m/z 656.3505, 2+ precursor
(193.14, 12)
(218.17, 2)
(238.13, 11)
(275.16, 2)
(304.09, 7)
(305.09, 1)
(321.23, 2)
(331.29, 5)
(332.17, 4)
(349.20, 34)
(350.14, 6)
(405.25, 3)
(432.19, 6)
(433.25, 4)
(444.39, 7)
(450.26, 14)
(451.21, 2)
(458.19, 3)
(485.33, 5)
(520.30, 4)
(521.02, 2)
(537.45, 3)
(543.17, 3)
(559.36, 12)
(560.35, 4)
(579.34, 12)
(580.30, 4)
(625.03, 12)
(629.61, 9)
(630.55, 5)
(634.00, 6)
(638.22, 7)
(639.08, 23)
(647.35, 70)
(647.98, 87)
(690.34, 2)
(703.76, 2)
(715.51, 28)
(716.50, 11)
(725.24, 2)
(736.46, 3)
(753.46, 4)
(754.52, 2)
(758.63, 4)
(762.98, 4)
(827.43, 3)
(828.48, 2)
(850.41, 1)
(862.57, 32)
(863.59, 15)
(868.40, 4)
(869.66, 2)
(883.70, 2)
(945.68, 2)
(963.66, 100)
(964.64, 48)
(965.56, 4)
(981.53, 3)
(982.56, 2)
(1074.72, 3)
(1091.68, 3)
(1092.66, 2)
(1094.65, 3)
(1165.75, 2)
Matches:
  [Carbamidomethyl]-YQTFGVDILAK [80%]
  something unlisted [20%]
Neutral mass: 1310.686 Da
Interpreted peaks:
(193.14, 12) = a(1)+
(218.17, 2) = y(2)+
(238.13, 11) = none
(275.16, 2) = none
(304.09, 7) = none
(305.09, 1) = none
(321.23, 2) = a(2)+
(331.29, 5) = none
(332.17, 4) = none
(349.20, 34) = b(2)+
(350.14, 6) = b(2)+ 13C
(405.25, 3) = none
(432.19, 6) = b(3)-H2O+
(433.25, 4) = none
(444.39, 7) = y(4)+
(450.26, 14) = b(3)+
(451.21, 2) = b(3)+ 13C
(458.19, 3) = none
(485.33, 5) = none
(520.30, 4) = none
(521.02, 2) = none
(537.45, 3) = none
(543.17, 3) = none
(559.36, 12) = y(5)+
(560.35, 4) = y(5)+ 13C
(579.34, 12) = b(4)-H2O+
(580.30, 4) = none
(625.03, 12) = none
(629.61, 9) = none
(630.55, 5) = none
(634.00, 6) = none
(638.22, 7) = none
(639.08, 23) = none
(647.35, 70) = precursor-H2O++
(647.98, 87) = none
(690.34, 2) = none
(703.76, 2) = none
(715.51, 28) = y(7)+
(716.50, 11) = y(7)+ 13C
(725.24, 2) = none
(736.46, 3) = b(6)-NH3+
(753.46, 4) = b(6)+
(754.52, 2) = b(6)+ 13C
(758.63, 4) = none
(762.98, 4) = none
(827.43, 3) = none
(828.48, 2) = none
(850.41, 1) = b(7)-H2O+
(862.57, 32) = y(8)+
(863.59, 15) = y(8)+ 13C
(868.40, 4) = b(7)+
(869.66, 2) = none
(883.70, 2) = none
(945.68, 2) = y(9)-H2O+
(963.66, 100) = y(9)+
(964.64, 48) = y(9)+ 13C
(965.56, 4) = none
(981.53, 3) = b(8)+
(982.56, 2) = b(8)+ 13C
(1074.72, 3) = y(10)-NH3+
(1091.68, 3) = y(10)+
(1092.66, 2) = y(10)+ 13C
(1094.65, 3) = b(9)+
(1165.75, 2) = none

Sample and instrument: Source organism: Saccharomyces cerevisiae. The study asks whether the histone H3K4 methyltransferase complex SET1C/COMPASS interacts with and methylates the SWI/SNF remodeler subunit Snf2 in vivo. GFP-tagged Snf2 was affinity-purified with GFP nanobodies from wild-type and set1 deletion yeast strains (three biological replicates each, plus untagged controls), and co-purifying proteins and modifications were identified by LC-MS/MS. Experimental condition: material: Snf2-GFP affinity purification; extract: GFP nanobody pull-down, in-gel trypsin digest. The proteins underwent trypsin digestion. MS/MS acquired on Orbitrap Fusion. Expect fragment mass errors of up to 0.5 m/z.